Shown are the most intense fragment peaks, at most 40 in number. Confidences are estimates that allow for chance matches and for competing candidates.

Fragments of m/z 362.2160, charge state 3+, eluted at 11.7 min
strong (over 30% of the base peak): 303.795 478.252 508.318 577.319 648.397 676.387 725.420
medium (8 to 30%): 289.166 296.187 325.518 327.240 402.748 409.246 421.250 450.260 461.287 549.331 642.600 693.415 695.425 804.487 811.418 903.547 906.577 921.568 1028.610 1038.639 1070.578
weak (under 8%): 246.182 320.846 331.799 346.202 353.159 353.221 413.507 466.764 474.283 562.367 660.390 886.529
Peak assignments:
mz,ion
409.246,y_3 +KVY
508.318,y_4 +V
421.250,y_7++ +PHV
478.252,b_4
577.319,b_5 +V
289.166,b_5++
676.387,b_6 +V
804.487,b_7 +K
402.748,b_7++
903.547,b_8 +V
886.529,b_8-NH3
450.260,a_4
549.331,a_5
648.397,a_6
327.240,VVK internal
Ranking:
#1 SRPHVVKVY [0.99]
Formula: C50H81N15O12 | Monoisotopic mass: 1083.6189 Da | Error: +6.7 ppm | Matched intensity: 54% | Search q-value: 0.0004 | Source protein: Growth factor receptor-bound protein 7 (GRB7, Q14451) | Taxon: Homo sapiens | Neutral mass: 1083.626 Da | Order not fixed by the main ion series: S1-R2, P3-H4

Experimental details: Biological source: Homo sapiens. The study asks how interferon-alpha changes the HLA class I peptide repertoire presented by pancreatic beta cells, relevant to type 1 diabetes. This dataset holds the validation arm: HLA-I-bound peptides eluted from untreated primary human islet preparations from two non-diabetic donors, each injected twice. Experimental condition: material: pancreatic islets; clinical group: non-diabetic donor; treatment: none (untreated); extract: HLA class I-bound peptides (W6/32 immunoprecipitation). No protease digestion was performed before the peptides were measured. The mass spectrometer was timsTOF SCP.